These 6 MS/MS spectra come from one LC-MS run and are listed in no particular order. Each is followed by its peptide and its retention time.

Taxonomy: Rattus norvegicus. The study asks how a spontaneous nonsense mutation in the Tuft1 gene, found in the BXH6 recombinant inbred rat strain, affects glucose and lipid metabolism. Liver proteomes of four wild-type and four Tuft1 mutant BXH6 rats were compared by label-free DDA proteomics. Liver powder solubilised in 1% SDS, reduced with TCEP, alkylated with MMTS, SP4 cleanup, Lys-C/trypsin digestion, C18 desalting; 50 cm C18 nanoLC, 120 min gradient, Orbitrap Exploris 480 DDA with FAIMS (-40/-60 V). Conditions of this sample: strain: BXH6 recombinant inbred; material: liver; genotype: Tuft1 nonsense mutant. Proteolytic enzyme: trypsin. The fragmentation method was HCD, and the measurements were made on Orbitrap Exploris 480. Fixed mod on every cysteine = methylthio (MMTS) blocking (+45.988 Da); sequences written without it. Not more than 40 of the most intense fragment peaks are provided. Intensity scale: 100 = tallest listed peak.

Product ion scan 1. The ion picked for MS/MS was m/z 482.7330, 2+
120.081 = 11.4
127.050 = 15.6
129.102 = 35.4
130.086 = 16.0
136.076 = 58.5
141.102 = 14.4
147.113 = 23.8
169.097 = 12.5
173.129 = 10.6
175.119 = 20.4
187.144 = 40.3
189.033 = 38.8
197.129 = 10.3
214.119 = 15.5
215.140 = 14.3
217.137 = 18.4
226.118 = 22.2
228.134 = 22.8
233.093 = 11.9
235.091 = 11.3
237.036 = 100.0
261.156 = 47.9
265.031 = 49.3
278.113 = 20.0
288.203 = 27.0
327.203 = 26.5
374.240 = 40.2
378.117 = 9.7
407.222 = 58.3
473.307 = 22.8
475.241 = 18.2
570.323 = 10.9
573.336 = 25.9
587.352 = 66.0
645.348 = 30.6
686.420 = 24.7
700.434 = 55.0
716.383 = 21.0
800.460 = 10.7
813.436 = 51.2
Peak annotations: [(147.113, "y(1)+ +K"), (261.156, "y(2)+ +N"), (374.240, "y(3)+ +L"), (473.307, "y(4)+ +V"), (587.352, "y(5)+ +N"), (700.434, "y(6)+ +L"), (265.031, "b(2)+ +DC"), (378.117, "b(3)+ +L"), (129.102, "y(1)-H2O+"), (130.086, "y(1)-NH3+"), (570.323, "y(5)-NH3+"), (237.036, "a(2)+"), (327.203, "int LNV")]
Top candidate: DCLNVLNK
Confidence in the match: almost certain, 99%
Also possible: none
Likely interfering peptide: GDMITLPAGIYHR, 3+, precursor 481.92. Ions: y(1)+ 175.119, y(3)+ 475.241, y(5)+ 645.348, y(6)+ 716.383, y(7)+ 813.436
RT (min): 73.2

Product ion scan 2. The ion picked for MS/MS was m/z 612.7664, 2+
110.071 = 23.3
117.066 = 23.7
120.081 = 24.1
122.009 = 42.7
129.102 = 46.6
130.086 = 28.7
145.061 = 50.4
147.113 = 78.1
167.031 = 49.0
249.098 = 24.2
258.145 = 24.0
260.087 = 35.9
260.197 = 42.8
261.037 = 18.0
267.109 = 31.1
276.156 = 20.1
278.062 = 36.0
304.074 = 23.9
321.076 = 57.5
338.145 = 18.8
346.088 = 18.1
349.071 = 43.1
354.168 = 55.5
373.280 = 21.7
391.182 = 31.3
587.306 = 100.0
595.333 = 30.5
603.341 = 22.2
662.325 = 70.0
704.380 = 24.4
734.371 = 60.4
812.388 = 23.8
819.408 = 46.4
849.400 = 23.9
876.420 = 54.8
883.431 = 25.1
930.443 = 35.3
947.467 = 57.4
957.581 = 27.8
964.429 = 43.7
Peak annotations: [(147.113, "y(1)+ +K"), (260.197, "y(2)+ +L"), (373.280, "y(3)+ +L"), (704.380, "y(6)+ +SDE"), (819.408, "y(7)+ +D"), (947.467, "y(8)+ +Q"), (278.062, "b(2)+ +CQ"), (129.102, "y(1)-H2O+"), (130.086, "y(1)-NH3+"), (930.443, "y(8)-NH3+"), (261.037, "b(2)-NH3+"), (122.009, "a(1)+")]
Top candidate: CQQDSDELLK
Confidence in the match: almost certain, 99%
Also possible: none
RT (min): 42.7

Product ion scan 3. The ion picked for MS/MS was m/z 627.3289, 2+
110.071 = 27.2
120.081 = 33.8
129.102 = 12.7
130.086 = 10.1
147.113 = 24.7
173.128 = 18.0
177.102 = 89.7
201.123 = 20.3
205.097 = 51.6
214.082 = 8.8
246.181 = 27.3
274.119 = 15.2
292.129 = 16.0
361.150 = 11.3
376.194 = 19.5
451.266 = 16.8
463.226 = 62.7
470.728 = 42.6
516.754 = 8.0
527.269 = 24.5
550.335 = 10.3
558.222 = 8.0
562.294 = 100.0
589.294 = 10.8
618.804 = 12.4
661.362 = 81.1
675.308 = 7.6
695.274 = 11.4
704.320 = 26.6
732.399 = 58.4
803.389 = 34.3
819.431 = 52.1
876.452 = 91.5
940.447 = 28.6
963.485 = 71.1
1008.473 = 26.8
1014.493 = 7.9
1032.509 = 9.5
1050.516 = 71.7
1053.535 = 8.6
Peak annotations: [(147.113, "y(1)+ +K"), (246.181, "y(2)+ +V"), (589.294, "y(6)+"), (704.320, "y(7)+ +D"), (803.389, "y(8)+ +V"), (940.447, "y(9)+ +H"), (470.728, "y(9)++"), (1053.535, "y(10)+ +I"), (527.269, "y(10)++"), (201.123, "b(2)+ +SI"), (451.266, "b(4)+ +IH"), (550.335, "b(5)+ +V"), (1008.473, "b(10)+"), (129.102, "y(1)-H2O+"), (130.086, "y(1)-NH3+"), (173.128, "a(2)+"), (110.071, "H immonium")]
Top candidate: SIIHVDGGNDVK
Confidence in the match: almost certain, 99%
Also possible: none
RT (min): 34.1

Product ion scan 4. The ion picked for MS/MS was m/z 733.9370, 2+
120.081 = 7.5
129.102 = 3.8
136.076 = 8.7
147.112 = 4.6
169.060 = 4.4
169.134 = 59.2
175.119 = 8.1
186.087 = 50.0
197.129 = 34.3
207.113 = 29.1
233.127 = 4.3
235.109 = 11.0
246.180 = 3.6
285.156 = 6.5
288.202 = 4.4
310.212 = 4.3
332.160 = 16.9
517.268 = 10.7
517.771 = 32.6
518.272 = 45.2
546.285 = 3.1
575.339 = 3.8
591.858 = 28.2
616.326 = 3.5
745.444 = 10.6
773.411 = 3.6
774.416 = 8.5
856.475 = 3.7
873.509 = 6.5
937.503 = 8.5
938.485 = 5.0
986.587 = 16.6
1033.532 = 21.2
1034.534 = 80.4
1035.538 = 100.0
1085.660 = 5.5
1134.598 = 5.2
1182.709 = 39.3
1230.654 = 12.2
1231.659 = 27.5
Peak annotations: [(147.112, "y(1)+ +K"), (246.180, "y(2)+ +V"), (575.339, "y(5)+ +SLE"), (745.444, "y(7)+ +GL"), (873.509, "y(8)+ +Q"), (986.587, "y(9)+ +L"), (1085.660, "y(10)+ +V"), (1182.709, "y(11)+ +P"), (591.858, "y(11)++"), (186.087, "b(2)+ +AN"), (285.156, "b(3)+ +V"), (129.102, "y(1)-H2O+"), (856.475, "y(8)-NH3+"), (169.060, "b(2)-NH3+"), (310.212, "int PVL")]
Top candidate: ANVPVLQGLSLEVK
Confidence in the match: almost certain, 99%
Also possible: none
RT (min): 94.9

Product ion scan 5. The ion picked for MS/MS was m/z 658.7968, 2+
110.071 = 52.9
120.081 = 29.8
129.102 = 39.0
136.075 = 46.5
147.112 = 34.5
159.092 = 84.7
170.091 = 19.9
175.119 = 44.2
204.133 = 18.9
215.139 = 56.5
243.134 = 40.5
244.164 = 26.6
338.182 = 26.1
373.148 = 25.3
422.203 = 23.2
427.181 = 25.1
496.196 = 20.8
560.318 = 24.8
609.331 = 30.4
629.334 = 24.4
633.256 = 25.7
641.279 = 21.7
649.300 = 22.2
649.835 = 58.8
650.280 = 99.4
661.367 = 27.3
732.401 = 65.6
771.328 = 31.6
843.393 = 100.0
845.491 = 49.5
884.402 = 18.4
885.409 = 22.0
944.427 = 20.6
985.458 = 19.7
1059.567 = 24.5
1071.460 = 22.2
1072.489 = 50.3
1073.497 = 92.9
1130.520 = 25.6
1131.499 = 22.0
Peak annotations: [(175.119, "y(1)+ +R"), (496.196, "y(4)+ +TAC"), (633.256, "y(5)+ +H"), (843.393, "y(7)+ +PL"), (422.203, "y(7)++"), (944.427, "y(8)+ +T"), (1073.497, "y(9)+ +E"), (1130.520, "y(10)+ +G"), (373.148, "b(3)+ +WGE"), (650.280, "precursor-NH3++"), (110.071, "H immonium"), (159.092, "W immonium")]
Top candidate: WGETPLHTACR
Confidence in the match: almost certain, 99%
Also possible: none
RT (min): 51.8

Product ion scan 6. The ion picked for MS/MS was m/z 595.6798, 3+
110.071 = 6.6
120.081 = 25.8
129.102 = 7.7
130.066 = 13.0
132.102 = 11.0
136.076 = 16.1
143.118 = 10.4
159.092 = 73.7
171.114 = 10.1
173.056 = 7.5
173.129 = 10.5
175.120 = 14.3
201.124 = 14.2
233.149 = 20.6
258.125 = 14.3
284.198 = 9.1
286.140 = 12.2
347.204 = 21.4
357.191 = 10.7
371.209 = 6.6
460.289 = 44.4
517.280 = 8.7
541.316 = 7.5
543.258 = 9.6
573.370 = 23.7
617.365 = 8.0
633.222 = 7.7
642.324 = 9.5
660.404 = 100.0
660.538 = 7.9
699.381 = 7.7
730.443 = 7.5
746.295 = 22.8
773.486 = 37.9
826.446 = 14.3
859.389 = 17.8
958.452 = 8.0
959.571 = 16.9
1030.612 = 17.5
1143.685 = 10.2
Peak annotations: [(175.120, "y(1)+ +R"), (347.204, "y(3)+ +AT"), (460.289, "y(4)+ +L"), (573.370, "y(5)+ +I"), (660.404, "y(6)+ +S"), (773.486, "y(7)+ +L"), (959.571, "y(8)+ +W"), (1030.612, "y(9)+ +A"), (1143.685, "y(10)+ +L"), (173.056, "b(2)+ +DG"), (286.140, "b(3)+ +L"), (543.258, "b(5)+ +WA"), (642.324, "b(6)+ +V"), (826.446, "b(8)+ +LA"), (143.118, "int GL-CO"), (171.114, "int GL"), (173.129, "int LS-CO"), (201.124, "int LS"), (258.125, "int WA"), (284.198, "int AVL"), (357.191, "int GLW"), (371.209, "int LWA"), (159.092, "W immonium")]
Top candidate: DGLWAVLAWLSILATR
Confidence in the match: highly likely, 90%
Also possible: none
RT (min): 134.4